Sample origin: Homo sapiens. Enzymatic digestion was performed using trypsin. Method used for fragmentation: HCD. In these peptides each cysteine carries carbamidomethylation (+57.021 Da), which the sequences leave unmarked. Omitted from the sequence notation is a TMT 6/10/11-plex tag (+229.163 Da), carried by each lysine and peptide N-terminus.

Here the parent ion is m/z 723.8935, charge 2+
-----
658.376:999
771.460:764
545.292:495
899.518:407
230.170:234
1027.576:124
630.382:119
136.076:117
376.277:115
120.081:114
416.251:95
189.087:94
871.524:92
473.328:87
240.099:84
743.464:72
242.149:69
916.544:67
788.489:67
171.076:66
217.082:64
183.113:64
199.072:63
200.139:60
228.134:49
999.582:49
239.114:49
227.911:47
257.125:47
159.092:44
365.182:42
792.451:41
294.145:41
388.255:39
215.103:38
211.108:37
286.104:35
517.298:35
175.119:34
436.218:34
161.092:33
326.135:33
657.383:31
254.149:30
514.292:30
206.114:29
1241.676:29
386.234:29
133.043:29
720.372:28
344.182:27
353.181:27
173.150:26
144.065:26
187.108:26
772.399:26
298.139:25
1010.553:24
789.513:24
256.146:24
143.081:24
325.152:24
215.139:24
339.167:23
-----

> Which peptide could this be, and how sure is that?
WELLQQVNTS
Certainty: 0.98

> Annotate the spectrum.
658.376	b3+
771.460	b4+
545.292	b2+
899.518	b5+
230.170	tag ion
1027.576	b6+
630.382	a3+
416.251	b1+
189.087	y2-H2O+
871.524	a5+
743.464	a4+
242.149	internal LQ
200.139	internal QV-CO
228.134	internal QV
999.582	a6+
257.125	internal QQ
159.092	W immonium
388.255	a1+
517.298	a2+
1010.553	b6-NH3+

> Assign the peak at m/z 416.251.
The peak at m/z 416.251 belongs to b1+, i.e. the first residue (W), charge 1+.